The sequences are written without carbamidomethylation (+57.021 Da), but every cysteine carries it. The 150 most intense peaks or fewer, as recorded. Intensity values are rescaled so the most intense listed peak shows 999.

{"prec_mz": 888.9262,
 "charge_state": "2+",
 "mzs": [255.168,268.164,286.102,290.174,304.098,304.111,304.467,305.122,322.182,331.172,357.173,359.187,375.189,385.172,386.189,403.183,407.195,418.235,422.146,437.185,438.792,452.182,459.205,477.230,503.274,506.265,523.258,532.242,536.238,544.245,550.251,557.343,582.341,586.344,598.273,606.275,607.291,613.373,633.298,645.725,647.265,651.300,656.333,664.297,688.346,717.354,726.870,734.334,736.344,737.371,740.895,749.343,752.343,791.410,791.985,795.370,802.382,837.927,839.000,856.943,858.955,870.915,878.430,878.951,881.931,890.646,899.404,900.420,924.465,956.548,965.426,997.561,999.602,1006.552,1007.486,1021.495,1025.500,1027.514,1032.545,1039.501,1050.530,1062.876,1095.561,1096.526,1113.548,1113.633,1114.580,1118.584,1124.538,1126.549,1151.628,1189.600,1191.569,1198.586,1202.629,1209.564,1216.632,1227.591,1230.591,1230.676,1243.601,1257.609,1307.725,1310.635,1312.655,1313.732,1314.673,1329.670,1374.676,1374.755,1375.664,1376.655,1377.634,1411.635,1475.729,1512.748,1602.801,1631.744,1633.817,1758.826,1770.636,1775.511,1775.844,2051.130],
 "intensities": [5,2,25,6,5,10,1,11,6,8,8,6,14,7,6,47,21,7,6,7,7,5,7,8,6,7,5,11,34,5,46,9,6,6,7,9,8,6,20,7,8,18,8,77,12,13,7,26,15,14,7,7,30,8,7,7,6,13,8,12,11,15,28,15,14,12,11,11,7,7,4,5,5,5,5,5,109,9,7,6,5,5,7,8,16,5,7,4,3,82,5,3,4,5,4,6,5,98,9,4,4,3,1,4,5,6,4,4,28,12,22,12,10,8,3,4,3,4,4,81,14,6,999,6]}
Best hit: SSEVFTTFK[hydroxyisobutyryl]QEMEK
Posterior probability: 90%
Formula: C78H121N17O28S | Mass error: +5.1 ppm | Intensity explained: 31% | Precursor neutral mass: 1775.838 Da
Identified fragments: 286.102 (b3-18), 304.111 (b3), 375.189 (a4), 385.172 (b4-18), 403.183 (b4), 407.195 (y3), 532.242 (b5-18), 536.238 (y4), 550.251 (b5), 633.298 (b6-18), 647.265 (y5-17), 651.300 (b6), 664.297 (y5), 734.334 (b7-18), 737.371 (y11^2+), 752.343 (b7), 878.430 (y6), 899.404 (b8), 1007.486 (y7-18), 1025.500 (y7), 1096.526 (b9-17), 1113.548 (b9), 1126.549 (y8), 1227.591 (y9), 1374.676 (y10)

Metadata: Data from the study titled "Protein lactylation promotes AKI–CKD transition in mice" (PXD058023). Derived from Mus musculus. The protease used was trypsin. The instrument was timsTOF Pro. Multiply charged fragments may be listed at their singly charged m/z, since the data were charge-deconvoluted.